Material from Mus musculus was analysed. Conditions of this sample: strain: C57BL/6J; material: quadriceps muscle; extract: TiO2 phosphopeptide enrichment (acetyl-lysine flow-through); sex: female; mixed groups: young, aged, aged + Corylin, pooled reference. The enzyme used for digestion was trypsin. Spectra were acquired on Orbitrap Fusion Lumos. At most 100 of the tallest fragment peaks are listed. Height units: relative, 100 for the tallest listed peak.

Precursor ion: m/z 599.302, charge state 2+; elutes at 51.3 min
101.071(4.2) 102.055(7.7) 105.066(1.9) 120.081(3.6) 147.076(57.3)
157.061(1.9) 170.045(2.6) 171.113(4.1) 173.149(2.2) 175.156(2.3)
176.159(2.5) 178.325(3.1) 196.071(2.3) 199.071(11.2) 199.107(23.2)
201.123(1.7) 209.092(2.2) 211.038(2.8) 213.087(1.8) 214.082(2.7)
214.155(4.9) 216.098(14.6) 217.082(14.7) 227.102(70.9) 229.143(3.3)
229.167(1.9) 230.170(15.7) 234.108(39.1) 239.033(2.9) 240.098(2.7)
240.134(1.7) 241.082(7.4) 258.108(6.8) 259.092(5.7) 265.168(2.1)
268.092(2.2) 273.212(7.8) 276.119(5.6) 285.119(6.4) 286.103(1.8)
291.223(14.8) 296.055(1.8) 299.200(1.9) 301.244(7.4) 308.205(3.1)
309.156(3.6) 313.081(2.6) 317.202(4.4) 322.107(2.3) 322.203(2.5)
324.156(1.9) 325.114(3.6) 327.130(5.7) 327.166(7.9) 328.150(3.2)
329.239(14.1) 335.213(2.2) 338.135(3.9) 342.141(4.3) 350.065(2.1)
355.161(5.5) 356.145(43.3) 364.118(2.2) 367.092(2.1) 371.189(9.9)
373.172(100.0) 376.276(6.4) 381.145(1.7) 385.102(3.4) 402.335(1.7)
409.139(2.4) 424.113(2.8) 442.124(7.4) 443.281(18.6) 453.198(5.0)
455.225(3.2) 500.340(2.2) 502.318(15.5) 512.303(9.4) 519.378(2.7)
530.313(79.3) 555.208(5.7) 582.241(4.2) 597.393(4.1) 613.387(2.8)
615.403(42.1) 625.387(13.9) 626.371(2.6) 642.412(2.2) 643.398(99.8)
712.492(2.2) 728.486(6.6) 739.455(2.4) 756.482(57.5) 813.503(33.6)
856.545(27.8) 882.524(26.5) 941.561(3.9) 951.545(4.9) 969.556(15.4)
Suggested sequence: (tmt)-VNSILGC(triox)SQ (0.90)
Molecular formula: C45[13C]4H85N12[15N]O19S | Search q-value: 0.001 | Organism: Mus musculus | Observed mass: 1196.589 Da | Order not fixed by the main ion series: none
Fragment annotation:
101.071,Q immonium
147.076,y1+
171.113,internal LG
201.123,internal SI
211.038,internal C(triox)S-CO
216.098,y2-H2O+
217.082,y2-NH3+
230.170,intact tag
234.108,y2+
239.033,internal C(triox)S
296.055,internal GC(triox)S
301.244,a1+
322.107,internal LGC(triox)
329.239,b1+
367.092,y3-H2O+
385.102,y3+
409.139,internal LGC(triox)S
424.113,y4-H2O+
442.124,y4+
443.281,b2+
502.318,a3+
512.303,b3-H2O+
530.313,b3+
555.208,y5+
615.403,a4+
625.387,b4-H2O+
626.371,b4-NH3+
643.398,b4+
728.486,a5+
739.455,b5-NH3+
756.482,b5+
813.503,b6+